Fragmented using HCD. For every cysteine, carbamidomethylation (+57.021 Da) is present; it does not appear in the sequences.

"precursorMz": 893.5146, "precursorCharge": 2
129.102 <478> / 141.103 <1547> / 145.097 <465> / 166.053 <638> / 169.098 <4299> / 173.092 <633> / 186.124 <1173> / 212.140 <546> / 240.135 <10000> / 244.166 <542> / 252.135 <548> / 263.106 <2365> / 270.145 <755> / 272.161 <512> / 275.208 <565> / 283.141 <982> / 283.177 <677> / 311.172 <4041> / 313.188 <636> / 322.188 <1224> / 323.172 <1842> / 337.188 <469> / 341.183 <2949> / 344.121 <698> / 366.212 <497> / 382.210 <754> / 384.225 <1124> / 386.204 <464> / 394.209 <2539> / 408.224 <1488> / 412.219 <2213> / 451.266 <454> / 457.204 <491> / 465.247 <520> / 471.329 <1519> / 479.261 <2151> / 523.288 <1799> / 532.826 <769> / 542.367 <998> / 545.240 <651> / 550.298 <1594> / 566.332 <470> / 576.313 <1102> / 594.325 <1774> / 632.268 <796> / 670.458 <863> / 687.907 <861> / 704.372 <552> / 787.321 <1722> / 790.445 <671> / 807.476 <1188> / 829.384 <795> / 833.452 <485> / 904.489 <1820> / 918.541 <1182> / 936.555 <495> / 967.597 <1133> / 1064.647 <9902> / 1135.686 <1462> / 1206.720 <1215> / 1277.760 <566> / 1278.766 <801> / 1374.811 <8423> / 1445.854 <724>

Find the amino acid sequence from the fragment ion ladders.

Taking the precursor at m/z 893.5146 with its charge of 2+, we get a neutral mass of 1785.015 Da.

y ions, from the C-terminus, starting at water plus a proton (19.018):
y2 275.208: +256.190 = a mass that would fit K + K
y4 471.329: +196.121 = a gap (could be P + V, in either order)
y5 542.367: +71.038 = A
y6 670.458: +128.091 = K
y 967.597: +297.139 = an unassigned stretch
y 1064.647: +97.050 = P
y 1135.686: +71.039 = A
y 1206.720: +71.034 = A
y 1277.760: +71.040 = A
y 1374.811: +97.051 = P
y 1445.854: +71.043 = A
Going from the last y ion to the whole peptide (MH+): 340.17 = an unassigned stretch

For the b series, read from the N-terminus and start from a proton (1.007):
b2 173.092: +172.085 = a gap (could be A + T, in either order)
b3 270.145: +97.053 = P
b4 341.183: +71.038 = A
b5 412.219: +71.036 = A

Combined: [gap 172.085]PAAPAAAP[gap 297.139]KA[gap 196.121][gap 256.190]. These steps give only the mass of each gap.

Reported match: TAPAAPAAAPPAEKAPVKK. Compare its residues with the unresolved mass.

172.085: TA, 172.085 by calculation
297.139: PAE, 297.132 by calculation
196.121: PV, 196.121 by calculation
256.190: KK, 256.190 by calculation
Calculated mass 1785.015 Da; observed 1785.015 Da.

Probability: 99%
Annotation: 129.10 = y1-18; 141.10 = internal-AP-28; 145.10 = a2; 169.10 = internal-AP; 173.09 = b2; 240.14 = internal-APA; 252.14 = b3-18; 270.15 = b3; 275.21 = y2; 311.17 = internal-APAA; 313.19 = a4; 323.17 = b4-18; 337.19 = internal-PAAP; 341.18 = b4; 384.23 = a5; 394.21 = b5-18; 408.22 = internal-PAAPA; 412.22 = b5; 471.33 = y4; 479.26 = internal-PAAPAA; 523.29 = internal-PPAEK; 532.83 = y10^2+; 542.37 = y5; 594.33 = internal-PPAEKA; 670.46 = y6; 687.91 = y14^2+; 704.37 = b9-18; 807.48 = y17^2+; 967.60 = y9; 1064.65 = y10; 1135.69 = y11; 1206.72 = y12; 1277.76 = y13; 1278.77 = y13 13C; 1374.81 = y14; 1445.85 = y15